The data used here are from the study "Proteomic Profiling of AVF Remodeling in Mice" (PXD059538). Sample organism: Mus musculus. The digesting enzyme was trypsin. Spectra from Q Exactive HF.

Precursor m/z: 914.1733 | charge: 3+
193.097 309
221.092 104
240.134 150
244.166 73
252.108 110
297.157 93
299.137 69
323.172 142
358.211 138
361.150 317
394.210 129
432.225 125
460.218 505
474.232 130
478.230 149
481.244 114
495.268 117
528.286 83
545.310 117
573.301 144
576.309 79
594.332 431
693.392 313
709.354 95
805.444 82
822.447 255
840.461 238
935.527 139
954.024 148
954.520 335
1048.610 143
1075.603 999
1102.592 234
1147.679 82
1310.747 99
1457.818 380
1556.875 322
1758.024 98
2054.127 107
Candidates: {"GYGTVIPPQASLVFYVLLLDVHNPK": "near certain, 99%"}
Modifications: none
Chemical formula: C131H202N30O34
Precursor mass error: -0.7 ppm
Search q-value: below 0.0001
Interpreted peaks:
244.166: y2 +PK
358.211: y3 +N
495.268: y4 +H
594.332: y5 +V
709.354: y6 +D
822.447: y7 +L
935.527: y8 +L
1048.610: y9 +L
1147.679: y10 +V
1310.747: y11 +Y
1457.818: y12 +F
1556.875: y13 +V
1075.603: y19^2
221.092: b2 +GY
478.230: b5 +GTV
361.150: b4-H2O
460.218: b5-H2O
573.301: b6-H2O
193.097: a2
252.108: HN internal
297.157: PQA internal
323.172: PPQ internal
394.210: PPQA internal
481.244: PPQAS internal